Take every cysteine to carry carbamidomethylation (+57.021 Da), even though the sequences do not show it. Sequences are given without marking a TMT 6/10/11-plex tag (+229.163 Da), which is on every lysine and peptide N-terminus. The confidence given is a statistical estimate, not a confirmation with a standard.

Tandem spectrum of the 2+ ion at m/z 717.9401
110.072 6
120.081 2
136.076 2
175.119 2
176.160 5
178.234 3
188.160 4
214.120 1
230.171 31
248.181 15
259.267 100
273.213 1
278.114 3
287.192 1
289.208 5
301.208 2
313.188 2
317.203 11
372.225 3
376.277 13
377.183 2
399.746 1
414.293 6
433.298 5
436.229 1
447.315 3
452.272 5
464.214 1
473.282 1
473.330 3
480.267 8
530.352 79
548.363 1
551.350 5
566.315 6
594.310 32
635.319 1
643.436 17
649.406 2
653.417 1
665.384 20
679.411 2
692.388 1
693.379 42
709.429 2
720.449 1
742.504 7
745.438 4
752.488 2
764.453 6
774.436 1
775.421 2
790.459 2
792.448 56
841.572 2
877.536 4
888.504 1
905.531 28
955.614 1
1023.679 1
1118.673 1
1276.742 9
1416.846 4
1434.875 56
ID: SYNVVIPGK [0.99]
Elemental formula: C61[13C]8H113N13[15N]2O17 | Calculated mass: 1433.8648 Da | Matched intensity: 69% | Bond coverage: 8 of 8 | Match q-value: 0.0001 | Protein match: Beta sliding clamp (dnaN, P05649) | Taxon: Bacillus subtilis | Precursor neutral mass: 1433.866 Da
Fragment assignments: 136.076 Y immonium, 214.120 internal-NV, 230.171 intact tag, 278.114 internal-YN, 289.208 a1, 313.188 internal-NVV, 317.203 b1, 376.277 y1, 377.183 internal-YNV, 433.298 y2, 452.272 a2, 480.267 b2, 530.352 y3, 566.315 a3, 594.310 b3, 643.436 y4, 665.384 a4, 693.379 b4, 709.429 parent-NH3^2, 742.504 y5, 764.453 a5, 774.436 b5-H2O, 775.421 b5-NH3, 792.448 b5, 841.572 y6, 877.536 a6, 888.504 b6-NH3, 905.531 b6, 955.614 y7, 1118.673 y8, 1434.875 parent

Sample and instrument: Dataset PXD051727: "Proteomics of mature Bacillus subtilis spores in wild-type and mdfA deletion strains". This sample is of Bacillus subtilis PY79 origin. Sample conditions: strain: PY79; material: mature spores; extract: high pH reversed-phase peptide fraction; fraction: 6. enzyme=trypsin. The measurements were made on Orbitrap Fusion.